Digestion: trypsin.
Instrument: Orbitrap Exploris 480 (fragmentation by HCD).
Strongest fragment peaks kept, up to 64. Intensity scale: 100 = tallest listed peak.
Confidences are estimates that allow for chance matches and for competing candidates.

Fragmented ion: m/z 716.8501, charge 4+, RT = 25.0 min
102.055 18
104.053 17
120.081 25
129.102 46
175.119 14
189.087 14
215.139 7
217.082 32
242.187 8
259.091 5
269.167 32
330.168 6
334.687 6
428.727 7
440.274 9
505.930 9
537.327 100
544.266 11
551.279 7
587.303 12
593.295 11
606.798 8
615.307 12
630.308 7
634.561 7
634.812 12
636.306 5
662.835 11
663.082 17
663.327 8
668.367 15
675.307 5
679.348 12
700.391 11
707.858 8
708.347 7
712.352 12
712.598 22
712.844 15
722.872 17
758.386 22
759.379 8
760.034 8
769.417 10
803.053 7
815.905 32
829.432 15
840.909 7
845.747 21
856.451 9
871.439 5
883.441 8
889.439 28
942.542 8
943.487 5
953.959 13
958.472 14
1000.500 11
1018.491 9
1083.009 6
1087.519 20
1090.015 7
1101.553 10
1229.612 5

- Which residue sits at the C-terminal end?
  R (arginine).

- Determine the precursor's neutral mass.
  Mass (neutral) 2863.371 Da, computed as (m/z − 1.00728) × 4.

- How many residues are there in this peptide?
  It has 25 residues.

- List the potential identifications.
  SEIKELEEEFDASKQTGSSTMPHKR
Confidence: confident
Next best: n/a

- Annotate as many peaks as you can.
  537.33 y4; 815.91 y15++; 217.08 b2; 269.17 y4++; 889.44 y16++; 120.08 imm(F); 712.60 precursor-NH3++++; 758.39 y14++; 845.75 y22+++; 1087.52 b9; 102.06 imm(E); 663.08 y23++++ isotope; 722.87 y13++; 104.05 imm(M); 668.37 y5; 712.84 precursor-NH3++++ isotope; 829.43 b7; 175.12 y1; 958.47 b8; 189.09 a2; 953.96 y17++; 712.35 precursor-H2O++++; 679.35 y12++; 587.30 b5; 634.81 y22++++ isotope; 615.31 y11++; 593.30 y16+++; 662.84 y23++++; 700.39 b6; 544.27 b9++; 1000.50 y9; 769.42 y6; 1101.55 y10; 1018.49 y18++; 856.45 y7; 440.27 y3; 505.93 y14+++; 606.80 y11-NH3++; 242.19 internal IK; 883.44 y23+++; 760.03 y20+++; 803.05 y21+++; 551.28 y10++; 1090.02 b20-H2O++; 428.73 y7++; 634.56 y22++++; 1083.01 y19++; 334.69 y5++; 330.17 b3; 259.09 internal EE; 943.49 y8; 1229.61 y11; 675.31 b11++; 636.31 y17+++